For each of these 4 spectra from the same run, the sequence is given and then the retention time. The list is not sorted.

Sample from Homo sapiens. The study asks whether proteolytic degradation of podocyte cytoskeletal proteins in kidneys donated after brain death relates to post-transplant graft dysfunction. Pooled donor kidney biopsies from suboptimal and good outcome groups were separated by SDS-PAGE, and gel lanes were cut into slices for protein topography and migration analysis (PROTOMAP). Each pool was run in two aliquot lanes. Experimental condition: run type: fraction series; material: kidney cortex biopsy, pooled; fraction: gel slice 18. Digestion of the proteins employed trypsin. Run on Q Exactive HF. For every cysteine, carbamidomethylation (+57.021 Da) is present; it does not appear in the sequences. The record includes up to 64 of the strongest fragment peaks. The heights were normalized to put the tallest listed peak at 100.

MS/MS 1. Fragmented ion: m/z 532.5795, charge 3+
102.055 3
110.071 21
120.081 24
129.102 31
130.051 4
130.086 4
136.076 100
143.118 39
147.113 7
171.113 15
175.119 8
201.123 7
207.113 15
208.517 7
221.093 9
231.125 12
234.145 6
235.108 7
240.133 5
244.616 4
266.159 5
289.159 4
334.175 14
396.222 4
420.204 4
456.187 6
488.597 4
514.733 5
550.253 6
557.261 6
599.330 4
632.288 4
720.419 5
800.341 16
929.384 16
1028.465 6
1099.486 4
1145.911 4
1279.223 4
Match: YGIYAVENEHMNR
Estimated confidence: 99%
Peaks accounted for: immonium E = 102.055, immonium H = 110.071, immonium Y = 136.076, int(GI-CO) = 143.118, int(GI) = 171.113, y1 = 175.119, int(YA-CO) = 207.113, b2 = 221.093, int(YA) = 235.108, y2 = 289.159, b3 = 334.175, y3 = 420.204, y7-H2O^2 = 456.187, y8^2 = 514.733, y9^2 = 550.253, y4 = 557.261, y6 = 800.341, y7 = 929.384, y8 = 1028.465, y9 = 1099.486
Retention time: 38.5 min

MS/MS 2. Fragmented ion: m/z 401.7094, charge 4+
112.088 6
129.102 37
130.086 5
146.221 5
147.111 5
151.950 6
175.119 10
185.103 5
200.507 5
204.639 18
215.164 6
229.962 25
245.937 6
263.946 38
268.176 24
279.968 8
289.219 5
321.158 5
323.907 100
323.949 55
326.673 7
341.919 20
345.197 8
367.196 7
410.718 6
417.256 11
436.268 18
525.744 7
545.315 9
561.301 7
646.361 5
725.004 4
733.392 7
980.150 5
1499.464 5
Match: KRPATDDSSTQNKR
Estimated confidence: 99%
Peaks accounted for: immonium R-NH3 = 112.088, y1 = 175.119, b2-NH3 = 268.176, b6-NH3^2 = 326.673, y6^2 = 367.196, y7^2 = 410.718, y3 = 417.256, b4-NH3 = 436.268, y9^2 = 525.744, y4 = 545.315, y5 = 646.361, y6 = 733.392
Retention time: 17.4 min

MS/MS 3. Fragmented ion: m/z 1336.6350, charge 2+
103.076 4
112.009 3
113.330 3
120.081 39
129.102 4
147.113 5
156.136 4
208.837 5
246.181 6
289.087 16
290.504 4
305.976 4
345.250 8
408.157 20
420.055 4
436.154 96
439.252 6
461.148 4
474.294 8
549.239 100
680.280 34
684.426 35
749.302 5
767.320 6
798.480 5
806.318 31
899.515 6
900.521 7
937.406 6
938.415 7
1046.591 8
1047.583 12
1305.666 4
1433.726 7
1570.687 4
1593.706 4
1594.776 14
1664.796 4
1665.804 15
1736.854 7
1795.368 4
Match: [+42.0106]-MDFLMSGLAACGACVFTNPLEVVK
Estimated confidence: 99%
Peaks accounted for: immonium F = 120.081, y1-H2O = 129.102, y1 = 147.113, y2 = 246.181, b2 = 289.087, y3 = 345.250, a3 = 408.157, b3 = 436.154, int(PLEV) = 439.252, y4 = 474.294, b4 = 549.239, b5 = 680.280, y6 = 684.426, b6-H2O = 749.302, b6 = 767.320, y7 = 798.480, b7-H2O = 806.318, y8 = 899.515, y8 M+1 = 900.521, b8 = 937.406, b8 M+1 = 938.415, y9 = 1046.591, y11 = 1305.666, y13 = 1433.726, y15 = 1664.796
Retention time: 79.3 min

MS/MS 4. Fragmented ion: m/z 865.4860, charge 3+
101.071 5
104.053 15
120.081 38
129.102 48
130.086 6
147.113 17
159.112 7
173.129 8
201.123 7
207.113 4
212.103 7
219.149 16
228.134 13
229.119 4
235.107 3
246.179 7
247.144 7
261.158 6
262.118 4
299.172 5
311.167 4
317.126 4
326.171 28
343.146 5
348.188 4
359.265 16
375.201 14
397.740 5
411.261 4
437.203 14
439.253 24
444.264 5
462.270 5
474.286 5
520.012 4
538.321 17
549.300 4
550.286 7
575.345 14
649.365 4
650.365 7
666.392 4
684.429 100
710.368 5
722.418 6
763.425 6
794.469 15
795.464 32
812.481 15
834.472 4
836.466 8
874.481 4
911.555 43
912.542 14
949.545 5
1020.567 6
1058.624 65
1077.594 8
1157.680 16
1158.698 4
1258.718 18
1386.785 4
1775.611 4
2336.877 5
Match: SVKFLFGGLAGMGATVFVQPLDLVK
Estimated confidence: 99%
Peaks accounted for: immonium Q = 101.071, immonium M = 104.053, immonium F = 120.081, y1-H2O = 129.102, y1-NH3 = 130.086, y1 = 147.113, a2 = 159.112, int(TV-CO) = 173.129, int(TV) = 201.123, int(VF-CO) = 219.149, int(VQ) = 228.134, y2 = 246.179, int(VF) = 247.144, int(FL) = 261.158, int(FGG) = 262.118, int(AGMG) = 317.126, int(PLD) = 326.171, int(TVF) = 348.188, y3 = 359.265, int(FVQ) = 375.201, y7-H2O^2 = 397.740, int(PLDL) = 439.253, b4-H2O = 444.264, b4 = 462.270, y4 = 474.286, int(PLDLV) = 538.321, b5 = 575.345, y6 = 684.429, b15-H2O^2 = 710.368, b6 = 722.418, y7-H2O = 794.469, y7-NH3 = 795.464, y7 = 812.481, b8 = 836.466, y8 = 911.555, b9 = 949.545, b10 = 1020.567, y9 = 1058.624, b11 = 1077.594, y10 = 1157.680, y11 = 1258.718, y13 = 1386.785
Retention time: 78.3 min